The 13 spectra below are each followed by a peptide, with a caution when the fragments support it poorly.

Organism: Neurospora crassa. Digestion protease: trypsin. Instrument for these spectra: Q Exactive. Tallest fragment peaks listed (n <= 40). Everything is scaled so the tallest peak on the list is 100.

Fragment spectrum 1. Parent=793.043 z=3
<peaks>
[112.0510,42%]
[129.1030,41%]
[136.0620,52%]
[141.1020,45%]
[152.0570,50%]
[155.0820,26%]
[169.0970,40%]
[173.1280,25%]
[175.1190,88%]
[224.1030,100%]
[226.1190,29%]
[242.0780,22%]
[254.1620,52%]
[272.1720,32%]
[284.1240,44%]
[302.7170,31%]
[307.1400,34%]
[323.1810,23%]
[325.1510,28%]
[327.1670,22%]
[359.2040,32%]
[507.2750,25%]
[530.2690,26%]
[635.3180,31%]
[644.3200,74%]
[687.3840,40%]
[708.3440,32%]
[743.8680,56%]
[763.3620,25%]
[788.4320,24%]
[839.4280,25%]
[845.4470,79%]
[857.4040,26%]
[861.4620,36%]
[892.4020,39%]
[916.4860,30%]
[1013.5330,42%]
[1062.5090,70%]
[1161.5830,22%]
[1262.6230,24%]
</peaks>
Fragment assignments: {"175.1190": "y_1 +R", "272.1720": "y_2 +P", "359.2040": "y_3 +S", "687.3840": "y_6 +SLQ", "788.4320": "y_7 +T", "845.4470": "y_8 +G", "916.4860": "y_9 +A", "1013.5330": "y_10 +P", "507.2750": "y_10^2+", "254.1620": "y_2-H2O", "839.4280": "b_8-H3PO4", "226.1190": "int. GPA", "284.1240": "int. PAD", "327.1670": "int. PAGT"}
Top candidate: KS[Phospho]PSQESLPADSGPAGTSLQSPR, probability 40%; KSPSQES[Phospho]LPADSGPAGTSLQSPR, probability 30%; KSPS[Phospho]QESLPADSGPAGTSLQSPR, probability 15%; another sequence or form, probability 15%
The fragments leave the site open.

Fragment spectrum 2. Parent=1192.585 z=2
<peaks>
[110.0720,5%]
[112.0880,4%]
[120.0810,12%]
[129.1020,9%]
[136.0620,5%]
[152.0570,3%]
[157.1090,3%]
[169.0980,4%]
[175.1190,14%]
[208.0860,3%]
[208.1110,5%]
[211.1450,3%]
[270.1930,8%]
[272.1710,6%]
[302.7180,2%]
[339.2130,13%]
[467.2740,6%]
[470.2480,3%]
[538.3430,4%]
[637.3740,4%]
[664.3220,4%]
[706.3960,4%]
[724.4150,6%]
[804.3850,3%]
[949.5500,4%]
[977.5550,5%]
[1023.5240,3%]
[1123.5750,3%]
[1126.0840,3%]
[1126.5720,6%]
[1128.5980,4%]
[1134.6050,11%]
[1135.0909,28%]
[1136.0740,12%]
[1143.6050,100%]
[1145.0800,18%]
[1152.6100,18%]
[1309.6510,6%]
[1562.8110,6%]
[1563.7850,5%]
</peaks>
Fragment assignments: {"175.1190": "y_1 +R", "470.2480": "y_4 +HAS", "1309.6510": "y_12", "1562.8110": "y_15 +PGV", "270.1930": "b_2 +RL", "664.3220": "b_5 +S[Phospho]QV", "157.1090": "y_1-H2O", "339.2130": "b_3-H3PO4", "467.2740": "b_4-H3PO4", "637.3740": "b_6-H3PO4", "724.4150": "b_7-H3PO4", "804.3850": "b_7-H2O", "977.5550": "b_10-H3PO4", "1143.6050": "p-H3PO4^2+", "110.0720": "immonium H", "112.0880": "immonium R-NH3"}
Top candidate: RLS[Phospho]QVASPGVPNAQAMLNHASR, probability 90%
Calculated monoisotopic mass: 2383.1580 Da | Share of listed intensity explained: 52% | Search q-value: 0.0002

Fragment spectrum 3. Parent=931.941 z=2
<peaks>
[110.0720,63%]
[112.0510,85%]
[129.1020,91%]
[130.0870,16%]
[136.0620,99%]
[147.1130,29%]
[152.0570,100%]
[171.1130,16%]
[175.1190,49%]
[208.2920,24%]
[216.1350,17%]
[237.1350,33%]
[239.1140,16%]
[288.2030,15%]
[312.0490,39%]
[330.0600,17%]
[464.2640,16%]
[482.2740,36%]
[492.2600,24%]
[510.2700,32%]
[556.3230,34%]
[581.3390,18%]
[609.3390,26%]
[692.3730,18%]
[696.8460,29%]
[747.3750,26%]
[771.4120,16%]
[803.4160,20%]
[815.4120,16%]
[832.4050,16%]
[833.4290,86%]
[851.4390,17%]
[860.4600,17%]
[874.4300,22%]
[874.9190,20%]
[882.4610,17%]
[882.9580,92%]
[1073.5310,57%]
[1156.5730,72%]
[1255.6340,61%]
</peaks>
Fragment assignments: {"175.1190": "y_1 +R", "556.3230": "y_6", "771.4120": "y_9 +GSA", "1073.5310": "y_13", "171.1130": "b_2 +GL", "510.2700": "b_5 +TTH", "609.3390": "b_6 +V", "1156.5730": "y_14-H3PO4", "1255.6340": "y_15-H3PO4", "696.8460": "y_16-H3PO4^2+", "747.3750": "y_17-H3PO4^2+", "492.2600": "b_5-H2O", "692.3730": "b_7-H3PO4", "482.2740": "a_5", "581.3390": "a_6", "882.9580": "p-H3PO4^2+", "237.1350": "int. HV", "239.1140": "int. TH", "110.0720": "immonium H"}
Top candidate: GLTTHVT[Phospho]GGSTGSAPAGGVR, probability 90%
Calculated monoisotopic mass: 1861.8684 Da | Share of listed intensity explained: 48%

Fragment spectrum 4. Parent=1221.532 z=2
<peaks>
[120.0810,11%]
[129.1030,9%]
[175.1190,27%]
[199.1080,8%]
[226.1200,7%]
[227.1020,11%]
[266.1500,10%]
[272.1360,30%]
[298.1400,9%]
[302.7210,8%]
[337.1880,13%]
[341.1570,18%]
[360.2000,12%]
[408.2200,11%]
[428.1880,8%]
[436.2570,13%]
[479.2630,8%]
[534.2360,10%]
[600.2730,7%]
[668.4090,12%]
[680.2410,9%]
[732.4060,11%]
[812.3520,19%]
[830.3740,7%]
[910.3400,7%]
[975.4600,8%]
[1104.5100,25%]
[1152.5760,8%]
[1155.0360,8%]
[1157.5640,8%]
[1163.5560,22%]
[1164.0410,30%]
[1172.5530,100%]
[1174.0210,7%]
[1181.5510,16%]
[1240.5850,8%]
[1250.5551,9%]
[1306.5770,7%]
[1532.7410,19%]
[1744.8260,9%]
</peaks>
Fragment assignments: {"175.1190": "y_1 +R", "360.2000": "y_3 +AN", "975.4600": "y_10", "1104.5100": "y_11 +E", "1306.5770": "y_13 +SD", "1532.7410": "y_15 +LI", "1744.8260": "y_17 +PD", "272.1360": "b_2 +RD", "910.3400": "b_8", "341.1570": "b_3-H3PO4", "428.1880": "b_4-H3PO4", "600.2730": "b_6-H3PO4", "680.2410": "b_6-H2O", "812.3520": "b_8-H3PO4", "1240.5850": "b_12-H3PO4", "1172.5530": "p-H3PO4^2+"}
Top candidate: RDS[Phospho]STAPDLISDEAMAAAAEANR, probability 70%; RDSS[Phospho]TAPDLISDEAMAAAAEANR, probability 15%
The fragments leave the site open.

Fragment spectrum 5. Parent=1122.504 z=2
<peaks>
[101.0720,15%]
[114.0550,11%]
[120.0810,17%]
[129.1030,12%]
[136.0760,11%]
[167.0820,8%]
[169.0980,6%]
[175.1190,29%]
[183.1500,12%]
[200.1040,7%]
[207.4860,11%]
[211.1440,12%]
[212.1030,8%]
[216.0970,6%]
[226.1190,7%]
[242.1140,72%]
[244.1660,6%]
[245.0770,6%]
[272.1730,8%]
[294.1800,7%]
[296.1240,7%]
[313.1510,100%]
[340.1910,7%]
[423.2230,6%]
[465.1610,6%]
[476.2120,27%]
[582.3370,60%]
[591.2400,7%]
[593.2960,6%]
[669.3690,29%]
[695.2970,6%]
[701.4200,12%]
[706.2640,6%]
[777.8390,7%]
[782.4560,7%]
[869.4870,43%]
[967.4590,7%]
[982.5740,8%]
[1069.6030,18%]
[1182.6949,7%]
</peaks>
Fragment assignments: {"175.1190": "y_1 +R", "967.4590": "y_8", "114.0550": "b_1 +[Acetyl]-A", "242.1140": "b_2 +Q", "313.1510": "b_3 +A", "476.2120": "b_4 +Y", "591.2400": "b_5 +D", "706.2640": "b_6 +D", "582.3370": "y_5-H3PO4", "669.3690": "y_6-H3PO4", "782.4560": "y_7-H3PO4", "869.4870": "y_8-H3PO4", "982.5740": "y_9-H3PO4", "1069.6030": "y_10-H3PO4", "1182.6949": "y_11-H3PO4", "296.1240": "b_3-NH3", "200.1040": "int. QA", "245.0770": "int. DE", "465.1610": "int. AYDD", "101.0720": "immonium Q", "136.0760": "immonium Y"}
Top candidate: [Acetyl]-AQAYDDEELSISLSPS[Phospho]QIR, probability 90%; [Acetyl]-AQAYDDEELSISLS[Phospho]PSQIR, probability 10%
The fragments leave the site open.
Calculated monoisotopic mass: 2242.9995 Da | Share of listed intensity explained: 75% | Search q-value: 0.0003

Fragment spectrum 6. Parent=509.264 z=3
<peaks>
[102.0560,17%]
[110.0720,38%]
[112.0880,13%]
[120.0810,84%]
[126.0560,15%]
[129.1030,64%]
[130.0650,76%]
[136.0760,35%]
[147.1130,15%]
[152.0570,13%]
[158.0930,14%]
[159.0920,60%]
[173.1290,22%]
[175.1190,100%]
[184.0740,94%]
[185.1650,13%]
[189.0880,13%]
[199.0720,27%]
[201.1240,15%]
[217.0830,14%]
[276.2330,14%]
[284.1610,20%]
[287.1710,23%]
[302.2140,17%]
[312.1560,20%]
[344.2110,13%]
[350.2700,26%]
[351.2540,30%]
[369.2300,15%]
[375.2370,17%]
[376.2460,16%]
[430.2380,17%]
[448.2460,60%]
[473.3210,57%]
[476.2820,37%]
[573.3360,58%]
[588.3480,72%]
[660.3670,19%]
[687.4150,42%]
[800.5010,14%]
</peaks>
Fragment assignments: {"175.1190": "y_1 +R", "375.2370": "y_3 +SL", "476.2820": "y_4 +T", "573.3360": "y_5 +P", "287.1710": "y_5^2+", "660.3670": "y_6 +S", "158.0930": "y_1-NH3", "112.0880": "immonium R-NH3", "159.0920": "immonium W"}
Top candidate: KTS[Phospho]IGLWSPTSLR, probability 50%; KT[Phospho]SIGLWSPTSLR, probability 25%; KTSIGLWS[Phospho]PTSLR, probability 15%
The fragments leave the site open.

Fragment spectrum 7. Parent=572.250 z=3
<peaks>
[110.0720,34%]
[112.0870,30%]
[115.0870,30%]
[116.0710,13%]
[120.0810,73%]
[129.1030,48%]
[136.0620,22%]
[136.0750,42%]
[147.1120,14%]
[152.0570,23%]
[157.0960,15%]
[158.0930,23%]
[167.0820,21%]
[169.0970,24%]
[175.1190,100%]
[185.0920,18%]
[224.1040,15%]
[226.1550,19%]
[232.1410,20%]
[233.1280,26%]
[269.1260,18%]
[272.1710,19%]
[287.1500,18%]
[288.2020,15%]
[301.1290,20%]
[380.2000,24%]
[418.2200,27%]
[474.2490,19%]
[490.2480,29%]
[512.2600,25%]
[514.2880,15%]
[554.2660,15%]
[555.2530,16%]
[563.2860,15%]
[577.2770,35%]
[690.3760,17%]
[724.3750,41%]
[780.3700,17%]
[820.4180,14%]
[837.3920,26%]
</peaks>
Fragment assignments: {"175.1190": "y_1 +R", "490.2480": "y_4 +PSM", "577.2770": "y_5 +S", "837.3920": "y_7 +PY", "158.0930": "b_3^2+ +RAS", "512.2600": "b_5-H3PO4", "780.3700": "b_8-H3PO4", "269.1260": "int. PGN", "112.0870": "immonium R-NH3", "136.0750": "immonium Y"}
Top candidate: RASQS[Phospho]PGNPYSPSMR, probability 70%; RAS[Phospho]QSPGNPYSPSMR, probability 20%
The fragments leave the site open.

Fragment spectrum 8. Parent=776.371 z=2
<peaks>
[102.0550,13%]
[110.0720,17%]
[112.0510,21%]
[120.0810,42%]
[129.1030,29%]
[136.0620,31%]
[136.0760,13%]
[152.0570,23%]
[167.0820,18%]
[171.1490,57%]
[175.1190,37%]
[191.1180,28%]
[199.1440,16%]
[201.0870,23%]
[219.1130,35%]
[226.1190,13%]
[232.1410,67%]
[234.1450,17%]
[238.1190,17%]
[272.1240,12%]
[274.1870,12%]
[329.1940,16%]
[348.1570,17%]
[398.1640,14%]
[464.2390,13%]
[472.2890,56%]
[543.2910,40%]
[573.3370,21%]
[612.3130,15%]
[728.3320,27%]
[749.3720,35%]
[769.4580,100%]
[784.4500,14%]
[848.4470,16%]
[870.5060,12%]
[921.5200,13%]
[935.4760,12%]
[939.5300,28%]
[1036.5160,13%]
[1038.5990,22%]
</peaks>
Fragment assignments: {"175.1190": "y_1 +R", "472.2890": "y_4 +PIS", "573.3370": "y_5 +T", "769.4580": "y_7 +PV", "870.5060": "y_8 +T", "272.1240": "b_3 +VGD", "939.5300": "y_9-H3PO4", "1038.5990": "y_10-H3PO4", "398.1640": "b_5-H2O", "129.1030": "a_2"}
Top candidate: VGDGSVS[Phospho]TPVTPISR, probability 95%
Calculated monoisotopic mass: 1550.7342 Da | Share of listed intensity explained: 32% | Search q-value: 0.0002

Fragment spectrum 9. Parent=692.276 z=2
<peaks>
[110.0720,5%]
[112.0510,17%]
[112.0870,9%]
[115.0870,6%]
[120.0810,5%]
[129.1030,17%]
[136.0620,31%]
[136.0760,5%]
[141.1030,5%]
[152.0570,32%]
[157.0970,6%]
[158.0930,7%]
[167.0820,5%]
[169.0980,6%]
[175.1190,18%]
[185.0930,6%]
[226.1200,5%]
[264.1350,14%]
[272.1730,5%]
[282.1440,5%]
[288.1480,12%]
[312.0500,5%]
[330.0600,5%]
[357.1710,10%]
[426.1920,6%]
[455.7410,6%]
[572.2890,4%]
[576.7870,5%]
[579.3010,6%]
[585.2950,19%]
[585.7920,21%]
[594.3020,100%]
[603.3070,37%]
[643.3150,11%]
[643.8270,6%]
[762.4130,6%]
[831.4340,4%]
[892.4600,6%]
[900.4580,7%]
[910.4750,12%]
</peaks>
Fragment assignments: {"175.1190": "y_1 +R", "762.4130": "y_8", "288.1480": "b_2 +RM", "158.0930": "y_1-NH3", "831.4340": "y_9-H3PO4", "357.1710": "b_3-H3PO4", "112.0870": "immonium R-NH3"}
Top candidate: RMS[Phospho]S[Phospho]ATGSLTGR, probability 70%; RMS[Phospho]SATGS[Phospho]LTGR, probability 10%; RMS[Phospho]SAT[Phospho]GSLTGR, probability 5%; another sequence or form, probability 15%
The fragments leave the site open.

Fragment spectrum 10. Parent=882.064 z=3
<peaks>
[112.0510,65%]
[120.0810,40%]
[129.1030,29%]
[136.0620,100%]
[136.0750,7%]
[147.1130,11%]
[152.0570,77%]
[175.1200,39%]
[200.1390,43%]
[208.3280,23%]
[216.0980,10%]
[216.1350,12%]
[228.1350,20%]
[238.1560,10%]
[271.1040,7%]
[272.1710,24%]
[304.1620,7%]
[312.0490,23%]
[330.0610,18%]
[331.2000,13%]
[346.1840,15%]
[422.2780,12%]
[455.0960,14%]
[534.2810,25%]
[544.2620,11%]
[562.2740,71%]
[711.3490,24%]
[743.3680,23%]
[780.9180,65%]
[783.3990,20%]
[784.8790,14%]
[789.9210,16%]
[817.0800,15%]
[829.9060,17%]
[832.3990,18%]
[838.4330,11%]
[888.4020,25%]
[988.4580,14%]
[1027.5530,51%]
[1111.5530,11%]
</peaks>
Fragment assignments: {"175.1200": "y_1 +R", "1027.5530": "y_11", "228.1350": "b_2 +NL", "888.4020": "b_8", "829.9060": "y_17-H3PO4^2+", "200.1390": "a_2"}
Top candidate: NLSDQSKDPS[Phospho]RAGT[Phospho]PTGGPSTVVGR, probability 35%; NLS[Phospho]DQSKDPSRAGT[Phospho]PTGGPSTVVGR, probability 10%; NLSDQS[Phospho]KDPSRAGT[Phospho]PTGGPSTVVGR, probability 5%; another sequence or form, probability 50%
The fragments leave the site open.

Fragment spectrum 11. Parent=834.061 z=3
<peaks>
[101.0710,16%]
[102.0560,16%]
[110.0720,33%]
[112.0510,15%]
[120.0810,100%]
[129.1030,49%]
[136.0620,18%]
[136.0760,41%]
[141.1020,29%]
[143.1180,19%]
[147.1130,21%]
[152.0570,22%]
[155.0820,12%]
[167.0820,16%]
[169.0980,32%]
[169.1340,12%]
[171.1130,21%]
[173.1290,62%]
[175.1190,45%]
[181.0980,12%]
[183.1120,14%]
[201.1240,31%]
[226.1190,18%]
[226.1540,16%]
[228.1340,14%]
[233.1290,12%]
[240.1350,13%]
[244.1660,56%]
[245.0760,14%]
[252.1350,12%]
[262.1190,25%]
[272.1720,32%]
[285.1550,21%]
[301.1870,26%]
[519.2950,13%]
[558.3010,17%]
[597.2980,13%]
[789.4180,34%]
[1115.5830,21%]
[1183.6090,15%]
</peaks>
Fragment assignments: {"147.1130": "y_1 +K", "244.1660": "y_2 +P", "519.2950": "y_5 +FGA", "1115.5830": "y_11", "558.3010": "y_11^2+", "201.1240": "b_2 +SI", "129.1030": "y_1-H2O", "226.1540": "y_2-H2O", "183.1120": "b_2-H2O", "173.1290": "a_2", "226.1190": "int. PAG", "597.2980": "int. PASNNI", "102.0560": "immonium E", "120.0810": "immonium F"}
Top candidate: SIFNVESTT[Phospho]PAGTPASNNIFGAPK, probability 25%; SIFNVESTTPAGT[Phospho]PASNNIFGAPK, probability 15%; SIFNVES[Phospho]TTPAGTPASNNIFGAPK, probability 5%; SIFNVEST[Phospho]TPAGTPASNNIFGAPK, probability 5%; another sequence or form, probability 50%
The fragments leave the site open.

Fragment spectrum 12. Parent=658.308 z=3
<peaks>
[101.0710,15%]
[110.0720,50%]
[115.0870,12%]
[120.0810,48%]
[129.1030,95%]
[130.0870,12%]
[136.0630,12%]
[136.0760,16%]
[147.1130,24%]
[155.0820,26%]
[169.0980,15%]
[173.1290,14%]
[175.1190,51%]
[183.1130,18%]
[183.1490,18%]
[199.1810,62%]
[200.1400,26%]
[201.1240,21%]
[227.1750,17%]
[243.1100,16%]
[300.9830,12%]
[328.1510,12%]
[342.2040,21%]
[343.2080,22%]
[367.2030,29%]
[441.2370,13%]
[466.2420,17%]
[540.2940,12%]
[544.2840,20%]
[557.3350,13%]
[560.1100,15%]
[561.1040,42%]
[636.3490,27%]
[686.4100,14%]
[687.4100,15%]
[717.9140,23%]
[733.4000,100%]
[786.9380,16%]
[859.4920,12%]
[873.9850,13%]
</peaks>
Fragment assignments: {"175.1190": "y_1 +R", "343.2080": "y_3 +PA", "540.2940": "y_9^2+", "101.0710": "immonium Q", "110.0720": "immonium H", "120.0810": "immonium F", "136.0760": "immonium Y"}
Top candidate: EYHSS[Phospho]PIPQQVHFPAR, probability 25%; EY[Phospho]HSSPIPQQVHFPAR, probability 25%; EYHS[Phospho]SPIPQQVHFPAR, probability 10%; another sequence or form, probability 40%
The fragments leave the site open.

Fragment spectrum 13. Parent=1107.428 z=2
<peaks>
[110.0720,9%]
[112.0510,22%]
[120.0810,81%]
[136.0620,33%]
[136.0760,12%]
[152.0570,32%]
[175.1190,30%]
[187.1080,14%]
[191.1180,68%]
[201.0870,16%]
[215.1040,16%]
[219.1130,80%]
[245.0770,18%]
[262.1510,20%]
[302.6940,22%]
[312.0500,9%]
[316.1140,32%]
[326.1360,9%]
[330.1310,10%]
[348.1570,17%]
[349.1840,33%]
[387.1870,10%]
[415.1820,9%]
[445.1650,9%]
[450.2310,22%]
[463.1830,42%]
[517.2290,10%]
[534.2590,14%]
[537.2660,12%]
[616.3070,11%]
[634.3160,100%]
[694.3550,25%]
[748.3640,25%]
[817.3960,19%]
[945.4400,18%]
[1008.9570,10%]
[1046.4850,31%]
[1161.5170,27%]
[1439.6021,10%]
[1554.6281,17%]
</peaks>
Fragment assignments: {"175.1190": "y_1 +R", "262.1510": "y_2 +S", "349.1840": "y_3 +S", "450.2310": "y_4 +T", "537.2660": "y_5 +S", "634.3160": "y_6 +P", "748.3640": "y_7 +N", "219.1130": "b_2 +FA", "348.1570": "b_3 +E", "463.1830": "b_4 +D", "616.3070": "y_6-H2O", "945.4400": "y_9-H3PO4", "1046.4850": "y_10-H3PO4", "1161.5170": "y_11-H3PO4", "1439.6021": "y_13-H3PO4", "1554.6281": "y_14-H3PO4", "191.1180": "a_2", "187.1080": "int. DV-CO", "201.0870": "int. AE", "215.1040": "int. DV", "245.0770": "int. ED", "316.1140": "int. AED", "330.1310": "int. DVD", "415.1820": "int. AEDV", "120.0810": "immonium F", "136.0760": "immonium Y"}
Top candidate: FAEDVDDYDTQS[Phospho]NPSTSSR, probability 90%; FAEDVDDYDT[Phospho]QSNPSTSSR, probability 10%
The fragments leave the site open.
Calculated monoisotopic mass: 2212.8434 Da | Share of listed intensity explained: 77%